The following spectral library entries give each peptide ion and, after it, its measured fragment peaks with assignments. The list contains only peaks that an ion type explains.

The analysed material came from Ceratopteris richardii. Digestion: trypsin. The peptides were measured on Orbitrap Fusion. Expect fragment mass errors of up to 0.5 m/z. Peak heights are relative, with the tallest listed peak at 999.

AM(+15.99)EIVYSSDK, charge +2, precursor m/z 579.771
219.10 137 b2
348.09 203 b3
433.19 81 a4
436.27 368 y4
437.12 132 y4 iso1
461.22 276 b4
543.18 84 b5-NH3
544.34 137 y9(2+)
560.18 187 b5
570.42 498 prec-H2O(2+)
599.18 383 y5
600.12 156 y5 iso1
698.32 618 y6
699.20 114 y6 iso1
811.43 326 y7
940.41 999 y8
941.39 497 y8 iso1
Confidence: firm, 99%